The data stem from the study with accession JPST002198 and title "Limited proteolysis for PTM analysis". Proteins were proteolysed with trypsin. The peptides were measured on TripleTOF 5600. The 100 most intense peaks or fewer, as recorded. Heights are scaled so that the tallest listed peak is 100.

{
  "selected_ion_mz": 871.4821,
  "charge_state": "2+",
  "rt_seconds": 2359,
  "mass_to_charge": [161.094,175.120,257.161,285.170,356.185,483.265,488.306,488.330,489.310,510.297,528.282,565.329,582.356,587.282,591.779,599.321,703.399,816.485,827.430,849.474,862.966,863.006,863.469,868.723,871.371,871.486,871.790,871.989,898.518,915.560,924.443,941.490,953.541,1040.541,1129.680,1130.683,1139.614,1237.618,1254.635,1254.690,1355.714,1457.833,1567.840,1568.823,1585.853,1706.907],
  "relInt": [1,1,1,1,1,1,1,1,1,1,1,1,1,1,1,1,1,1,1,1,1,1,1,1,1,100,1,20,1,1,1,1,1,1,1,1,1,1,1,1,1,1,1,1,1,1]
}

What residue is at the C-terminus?
R, that is, arginine.

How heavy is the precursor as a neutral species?
In daltons, 1740.950, from (m/z − 1.00728) × 2.

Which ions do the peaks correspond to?
| m/z | ion |
|---|---|
| 175.120 | y1 |
| 1585.853 | y15 |
| 285.170 | b2 |
| 528.282 | b5 |
| 599.321 | b6 |
| 827.430 | b8 |
| 941.490 | b9 |
| 1040.541 | b10 |
| 1139.614 | b11 |
| 1254.635 | b12 |
| 1355.714 | b13 |
| 1567.840 | b15 |
| 257.161 | y2-NH3 |
| 1568.823 | y15-NH3 |
| 924.443 | b9-NH3 |
| 1237.618 | b12-NH3 |
| 862.966 | prec-NH3^2+ |
| 863.469 | prec-NH3^2+ isotope |

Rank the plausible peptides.
  RQATAAVENVVDTIVR 99%

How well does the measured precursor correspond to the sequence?
Theoretical m/z = 871.4814, thus error = +0.8 ppm.